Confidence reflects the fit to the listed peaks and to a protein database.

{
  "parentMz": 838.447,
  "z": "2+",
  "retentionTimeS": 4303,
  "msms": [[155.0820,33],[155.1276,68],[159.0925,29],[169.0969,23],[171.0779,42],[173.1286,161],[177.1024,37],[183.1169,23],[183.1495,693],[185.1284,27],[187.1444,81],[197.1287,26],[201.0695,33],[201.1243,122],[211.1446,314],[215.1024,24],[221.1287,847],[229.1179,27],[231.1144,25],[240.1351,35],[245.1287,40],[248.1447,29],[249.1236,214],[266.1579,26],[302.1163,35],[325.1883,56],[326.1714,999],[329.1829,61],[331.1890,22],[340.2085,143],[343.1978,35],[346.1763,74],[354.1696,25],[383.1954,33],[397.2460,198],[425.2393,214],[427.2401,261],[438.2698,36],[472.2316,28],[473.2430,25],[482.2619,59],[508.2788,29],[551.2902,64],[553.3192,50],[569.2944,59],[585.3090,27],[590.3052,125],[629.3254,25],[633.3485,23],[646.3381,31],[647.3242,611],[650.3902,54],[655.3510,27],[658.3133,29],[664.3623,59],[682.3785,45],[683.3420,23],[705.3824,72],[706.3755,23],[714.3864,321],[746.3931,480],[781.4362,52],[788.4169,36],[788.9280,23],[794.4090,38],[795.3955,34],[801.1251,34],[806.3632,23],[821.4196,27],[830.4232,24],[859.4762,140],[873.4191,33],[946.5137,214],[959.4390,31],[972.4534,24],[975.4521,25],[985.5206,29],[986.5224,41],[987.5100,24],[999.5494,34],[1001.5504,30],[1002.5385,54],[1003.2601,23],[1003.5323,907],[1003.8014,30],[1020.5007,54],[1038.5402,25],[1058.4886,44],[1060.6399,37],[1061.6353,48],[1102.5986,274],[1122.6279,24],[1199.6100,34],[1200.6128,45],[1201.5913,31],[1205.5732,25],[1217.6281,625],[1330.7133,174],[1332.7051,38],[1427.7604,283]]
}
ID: TFPLDVGSIVGYSGQK(+8)
Assignment confidence: confident, 99%
PTMs: a heavy SILAC label on K16; Calculated monoisotopic mass: 1674.8708 Da; Cleavages seen: 13 of 15; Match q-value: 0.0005; Protein: Prolyl endopeptidase (PREP, P48147); Position in protein: 374-389; Precursor neutral mass: 1674.879 Da
Fragment assignments: 155.1276 [y1]; 340.2085 [y3]; 427.2401 [y4]; 590.3052 [y5]; 647.3242 [y6]; 746.3931 [y7]; 859.4762 [y8]; 946.5137 [y9]; 1003.5323 [y10]; 1102.5986 [y11]; 1217.6281 [y12]; 1330.7133 [y13]; 1427.7604 [y14]; 714.3864 [y14²⁺]; 249.1236 [b2]; 346.1763 [b3]; 266.1579 [y2-NH3]; 985.5206 [y10-H2O]; 1199.6100 [y12-H2O]; 1200.6128 [y12-NH3]; 705.3824 [y14-H2O²⁺]; 231.1144 [b2-H2O]; 655.3510 [b6-H2O]; 221.1287 [a2]; 173.1286 [internal SI-CO]; 183.1495 [internal PL-CO]; 201.1243 [internal SI]; 211.1446 [internal PL]; 215.1024 [internal DV]; 229.1179 [internal LD]; 245.1287 [internal FP]; 326.1714 [internal PLD]; 425.2393 [internal PLDV]; 473.2430 [internal FPLD]; 482.2619 [internal PLDVG]; 569.2944 [internal PLDVGS]

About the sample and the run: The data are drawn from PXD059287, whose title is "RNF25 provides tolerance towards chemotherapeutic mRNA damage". The origin of the sample is Homo sapiens. Conditions of this sample: strain: HAP1; material: cells; dose: 5 µM; time: 4 hours; extract: diGly (ubiquitin remnant) peptide enrichment. Proteolysis was carried out with trypsin. Fragmentation was carried out by HCD, with Q Exactive Plus as the instrument.